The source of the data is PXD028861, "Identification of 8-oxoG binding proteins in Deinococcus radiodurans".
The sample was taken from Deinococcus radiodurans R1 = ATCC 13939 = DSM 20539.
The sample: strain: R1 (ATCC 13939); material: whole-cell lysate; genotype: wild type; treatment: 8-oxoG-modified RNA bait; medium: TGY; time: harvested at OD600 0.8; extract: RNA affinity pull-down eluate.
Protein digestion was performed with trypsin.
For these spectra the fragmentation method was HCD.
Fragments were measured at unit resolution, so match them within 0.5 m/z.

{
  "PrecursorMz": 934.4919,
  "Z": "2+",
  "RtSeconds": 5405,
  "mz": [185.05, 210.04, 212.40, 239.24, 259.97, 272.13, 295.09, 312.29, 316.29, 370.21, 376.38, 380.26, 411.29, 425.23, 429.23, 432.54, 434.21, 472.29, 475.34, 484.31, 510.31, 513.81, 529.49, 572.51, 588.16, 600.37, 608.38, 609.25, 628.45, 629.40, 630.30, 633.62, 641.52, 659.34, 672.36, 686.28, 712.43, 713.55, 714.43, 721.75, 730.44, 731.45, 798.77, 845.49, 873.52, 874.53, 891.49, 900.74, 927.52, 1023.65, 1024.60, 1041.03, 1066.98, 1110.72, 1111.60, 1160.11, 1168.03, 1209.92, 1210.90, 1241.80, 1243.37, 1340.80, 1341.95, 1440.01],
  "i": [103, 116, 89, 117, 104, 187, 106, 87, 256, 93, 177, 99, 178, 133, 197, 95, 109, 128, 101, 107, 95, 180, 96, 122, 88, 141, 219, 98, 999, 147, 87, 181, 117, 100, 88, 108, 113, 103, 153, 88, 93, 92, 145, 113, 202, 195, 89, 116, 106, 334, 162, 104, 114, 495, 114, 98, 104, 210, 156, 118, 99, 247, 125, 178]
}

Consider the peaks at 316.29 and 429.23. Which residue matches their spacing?
Delta = 112.94; match: leucine or isoleucine (L/I) (residue mass 113.08).

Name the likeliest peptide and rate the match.
1. SLDLVMVSPQAVPPVC(+57.02)R (confidence 99%)

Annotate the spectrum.
  316.29 b3
  411.29 b4-H2O
  429.23 b4
  434.21 y3
  628.45 y5
  629.40 y5 M+1
  641.52 b6-H2O
  659.34 b6
  845.49 b8
  1023.65 y9
  1024.60 y9 M+1
  1110.72 y10
  1111.60 y10 M+1
  1340.80 y12
  1341.95 y12 M+1
  1440.01 y13

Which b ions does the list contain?
b3, b4, b6 and b8.

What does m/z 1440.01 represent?
Ion: y13. m/z: 1440.01. Corresponds to the last 13 residues (VMVSPQAVPPVCR), charge 1+.

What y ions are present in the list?
y3, y5, y9, y10, y12 and y13.

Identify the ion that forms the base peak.
For m/z 628.45, the assignment is y5: the last 5 residues (PPVCR), charge 1+.